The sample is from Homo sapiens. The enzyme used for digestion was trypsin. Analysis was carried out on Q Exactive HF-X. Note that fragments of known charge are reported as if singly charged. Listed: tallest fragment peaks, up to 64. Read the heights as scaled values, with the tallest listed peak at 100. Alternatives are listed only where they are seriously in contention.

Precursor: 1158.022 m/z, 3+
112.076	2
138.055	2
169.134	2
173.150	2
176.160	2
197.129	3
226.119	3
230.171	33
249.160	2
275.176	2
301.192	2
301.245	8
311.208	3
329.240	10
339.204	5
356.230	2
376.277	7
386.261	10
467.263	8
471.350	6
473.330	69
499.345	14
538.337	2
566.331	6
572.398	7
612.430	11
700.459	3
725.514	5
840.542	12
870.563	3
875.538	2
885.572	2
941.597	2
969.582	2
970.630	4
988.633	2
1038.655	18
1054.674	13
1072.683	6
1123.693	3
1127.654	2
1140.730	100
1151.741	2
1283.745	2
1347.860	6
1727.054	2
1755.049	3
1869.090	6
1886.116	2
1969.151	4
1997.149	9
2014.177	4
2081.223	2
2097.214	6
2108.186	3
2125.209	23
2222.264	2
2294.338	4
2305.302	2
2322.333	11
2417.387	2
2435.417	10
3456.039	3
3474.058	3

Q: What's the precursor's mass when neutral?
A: 3471.044 Da, obtained as 3 × (m/z − 1.00728).

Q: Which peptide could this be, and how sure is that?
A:
#1 (+229.16)-VGILLDEASGVNK(+229.16)NQQPVLPAGLQVPK(+229.16) - 0.99

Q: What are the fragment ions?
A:
169.134 PV-CO internal
197.129 PV internal
226.119 QP internal
230.171 tag ion
301.245 a1
329.240 b1
339.204 LPAG internal
376.277 y1
386.261 b2
467.263 PAGLQ internal
471.350 a3
473.330 y2
499.345 b3
566.331 PAGLQV internal
572.398 y3
612.430 b4
700.459 y4
725.514 b5
840.542 b6
870.563 y6
941.597 y7
969.582 b7
1038.655 y8
1127.654 b9
1151.741 y9
1283.745 b11
1347.860 y11
1727.054 a13
1755.049 b13
1869.090 b14
1969.151 a15
1997.149 b15
2097.214 a16
2108.186 b16-NH3
2125.209 b16
2222.264 b17
2417.387 b19-NH3